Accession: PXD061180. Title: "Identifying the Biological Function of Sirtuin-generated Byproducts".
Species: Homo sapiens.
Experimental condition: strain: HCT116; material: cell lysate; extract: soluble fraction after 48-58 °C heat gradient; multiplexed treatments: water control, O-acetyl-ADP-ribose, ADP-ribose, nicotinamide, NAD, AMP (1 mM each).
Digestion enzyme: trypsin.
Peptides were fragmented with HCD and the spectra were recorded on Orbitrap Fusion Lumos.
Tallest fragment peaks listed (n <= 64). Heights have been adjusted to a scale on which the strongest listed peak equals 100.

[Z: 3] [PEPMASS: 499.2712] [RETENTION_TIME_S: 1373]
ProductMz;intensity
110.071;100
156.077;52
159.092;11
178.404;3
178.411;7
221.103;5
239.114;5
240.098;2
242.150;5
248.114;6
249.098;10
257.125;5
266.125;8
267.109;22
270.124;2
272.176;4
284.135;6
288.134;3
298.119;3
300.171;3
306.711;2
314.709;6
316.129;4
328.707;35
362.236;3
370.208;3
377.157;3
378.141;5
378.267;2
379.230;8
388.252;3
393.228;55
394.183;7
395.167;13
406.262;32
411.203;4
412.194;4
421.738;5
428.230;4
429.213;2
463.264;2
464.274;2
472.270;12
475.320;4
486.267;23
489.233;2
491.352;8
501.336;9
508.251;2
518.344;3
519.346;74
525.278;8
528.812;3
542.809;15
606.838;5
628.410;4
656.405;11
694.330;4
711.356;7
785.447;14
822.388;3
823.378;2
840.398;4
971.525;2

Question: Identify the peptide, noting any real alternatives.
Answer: {"[+304.2071]-TLHEWLQQH": "99%"}

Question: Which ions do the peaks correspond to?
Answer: 156.077 = y1 +H; 284.135 = y2 +Q; 412.194 = y3 +Q; 525.278 = y4 +L; 711.356 = y5 +W; 840.398 = y6 +E; 489.233 = y7^2 +H; 406.262 = b1 +[+304.2071]-T; 519.346 = b2 +L; 656.405 = b3 +H; 328.707 = b3^2; 785.447 = b4 +E; 393.228 = b4^2; 971.525 = b5 +W; 486.267 = b5^2; 542.809 = b6^2 +L; 606.838 = b7^2 +Q; 266.125 = y2-H2O; 267.109 = y2-NH3; 394.183 = y3-H2O; 395.167 = y3-NH3; 508.251 = y4-NH3; 694.330 = y5-NH3; 822.388 = y6-H2O; 823.378 = y6-NH3; 501.336 = b2-H2O; 378.267 = a1; 491.352 = a2; 628.410 = a3; 242.150 = int. LQ; 257.125 = int. QQ; 272.176 = int. WL-CO; 288.134 = int. EW-CO; 298.119 = int. EW-H2O; 300.171 = int. WL; 316.129 = int. EW; 370.208 = int. LQQ; 411.203 = int. EWL-H2O; 428.230 = int. WLQ; 429.213 = int. EWL; 110.071 = Imm-H; 159.092 = Imm-W